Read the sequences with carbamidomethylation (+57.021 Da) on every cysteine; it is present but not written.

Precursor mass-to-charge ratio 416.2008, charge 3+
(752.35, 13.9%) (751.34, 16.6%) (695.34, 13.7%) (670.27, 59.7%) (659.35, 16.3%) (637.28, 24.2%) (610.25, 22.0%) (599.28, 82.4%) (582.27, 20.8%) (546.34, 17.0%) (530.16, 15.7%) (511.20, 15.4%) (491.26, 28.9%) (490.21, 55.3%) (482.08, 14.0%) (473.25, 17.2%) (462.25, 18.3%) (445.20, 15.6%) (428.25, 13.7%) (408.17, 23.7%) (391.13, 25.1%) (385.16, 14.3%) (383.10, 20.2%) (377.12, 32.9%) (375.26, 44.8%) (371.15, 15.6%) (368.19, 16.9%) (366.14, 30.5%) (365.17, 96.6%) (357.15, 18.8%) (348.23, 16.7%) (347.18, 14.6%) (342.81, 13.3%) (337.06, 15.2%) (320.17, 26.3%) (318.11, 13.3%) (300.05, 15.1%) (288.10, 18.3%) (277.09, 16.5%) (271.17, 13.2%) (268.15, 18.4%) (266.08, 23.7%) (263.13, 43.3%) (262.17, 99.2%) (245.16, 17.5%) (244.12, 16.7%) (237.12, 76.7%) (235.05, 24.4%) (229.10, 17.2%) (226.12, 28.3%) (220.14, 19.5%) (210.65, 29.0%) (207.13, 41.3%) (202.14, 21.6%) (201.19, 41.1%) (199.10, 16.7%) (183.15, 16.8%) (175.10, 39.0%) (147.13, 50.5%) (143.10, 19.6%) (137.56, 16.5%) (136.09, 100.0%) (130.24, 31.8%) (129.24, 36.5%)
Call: VHQMGGFDIDK (firm, 99%)
PTMs: none
Elemental formula: C54H83N15O17S
Precursor error: -0.5 ppm
Bonds covered: 9 of 10
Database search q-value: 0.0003
Protein match: Nitroreductase (Tery_3562, Q10YM8)
Measured neutral mass: 1245.581 Da
Order not shown by the fragments: V1-H2
Fragment ions: 262.17 y_2+, 365.17 b_3+, 237.12 b_2+, 490.21 y_4+, 147.13 y_1+, 375.26 y_3+, 366.14 b_3+ iso1, 637.28 y_5+, 610.25 b_6+, 357.15 y_3-H2O+, 473.25 y_4-NH3+, 183.15 b_3++, 244.12 y_2-H2O+, 751.34 y_7+, 277.09 b_5++, 347.18 b_3-H2O+

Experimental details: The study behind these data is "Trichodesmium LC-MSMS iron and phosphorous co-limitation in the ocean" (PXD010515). Organism: Trichodesmium erythraeum IMS101. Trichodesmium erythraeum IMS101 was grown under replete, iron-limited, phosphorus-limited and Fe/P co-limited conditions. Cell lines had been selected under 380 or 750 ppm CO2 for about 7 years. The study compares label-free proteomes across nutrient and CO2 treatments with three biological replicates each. Sample conditions: strain: IMS101. The proteins underwent trypsin digestion. Acquisition instrument: Orbitrap Fusion. Expect fragment mass errors of up to 0.5 m/z.